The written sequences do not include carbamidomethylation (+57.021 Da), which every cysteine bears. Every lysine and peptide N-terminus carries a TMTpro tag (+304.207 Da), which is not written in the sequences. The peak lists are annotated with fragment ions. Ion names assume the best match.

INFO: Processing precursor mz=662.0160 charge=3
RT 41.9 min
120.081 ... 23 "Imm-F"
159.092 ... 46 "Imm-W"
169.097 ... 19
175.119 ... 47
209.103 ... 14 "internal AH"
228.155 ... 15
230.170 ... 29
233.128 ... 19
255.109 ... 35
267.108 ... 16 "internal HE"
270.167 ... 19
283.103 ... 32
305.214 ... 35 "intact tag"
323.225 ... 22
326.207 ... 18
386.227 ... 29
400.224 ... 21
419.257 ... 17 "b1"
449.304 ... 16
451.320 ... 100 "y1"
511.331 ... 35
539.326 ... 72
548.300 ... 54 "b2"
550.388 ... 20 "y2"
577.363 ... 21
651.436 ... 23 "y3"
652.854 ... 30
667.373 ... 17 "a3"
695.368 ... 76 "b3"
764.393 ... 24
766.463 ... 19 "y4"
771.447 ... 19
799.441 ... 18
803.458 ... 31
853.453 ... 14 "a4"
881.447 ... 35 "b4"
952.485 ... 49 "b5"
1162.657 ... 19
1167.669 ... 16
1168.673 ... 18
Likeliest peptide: NEFWAHEDTVK - 99%
Modifications: only the fixed ones
Molecular formula: C78[13C]14H136N18[15N]4O26
Matched intensity: 47%
Cleavages seen: 9 of 10
Protein match: ArfGAP with RhoGAP domain, ankyrin repeat and PH domain 2 (Arap2, A0ABK0LIB6)
Protein positions: 350-360
Species: Rattus norvegicus
Order not shown by the fragments: H6-E7

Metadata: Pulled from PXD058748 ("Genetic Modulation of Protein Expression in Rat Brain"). Sample organism: Rattus norvegicus. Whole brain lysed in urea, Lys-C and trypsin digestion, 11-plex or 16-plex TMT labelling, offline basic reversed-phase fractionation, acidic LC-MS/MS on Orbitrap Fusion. The sample: material: whole brain. Peptides were generated by digestion with trypsin. For these measurements the instrument was Orbitrap Fusion and fragmentation was done by HCD.